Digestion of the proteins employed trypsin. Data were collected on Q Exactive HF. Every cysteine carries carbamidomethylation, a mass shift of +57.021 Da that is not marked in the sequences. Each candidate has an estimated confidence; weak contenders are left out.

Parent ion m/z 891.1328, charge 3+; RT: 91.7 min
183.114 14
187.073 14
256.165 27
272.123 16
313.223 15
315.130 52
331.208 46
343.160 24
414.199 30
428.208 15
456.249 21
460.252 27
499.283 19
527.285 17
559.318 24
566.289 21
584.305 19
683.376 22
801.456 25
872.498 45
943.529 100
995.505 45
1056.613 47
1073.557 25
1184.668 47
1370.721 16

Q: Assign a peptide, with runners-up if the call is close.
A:
#1 AGVDALGVVFGGSGNGEQIAANKVEGVR (0.99)

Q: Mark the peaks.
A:
331.208 → y3
460.252 → y4
559.318 → y5
801.456 → y7
872.498 → y8
943.529 → y9
1056.613 → y10
1184.668 → y11
1370.721 → y13
343.160 → b4
414.199 → b5
527.285 → b6
584.305 → b7
683.376 → b8
566.289 → b7-H2O
499.283 → a6
187.073 → int. DA
256.165 → int. GVV
272.123 → int. GVD
315.130 → int. GEQ

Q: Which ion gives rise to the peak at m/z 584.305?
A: Peak at m/z 584.305, assigned b7: the first 7 residues (AGVDALG), charge 1+.

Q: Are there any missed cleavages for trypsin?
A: 1, after K23.

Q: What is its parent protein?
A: Ribose-5-phosphate isomerase (NMQ05_09360, A0ACD4B1J0, Microbacterium maritypicum), residues 60 to 87.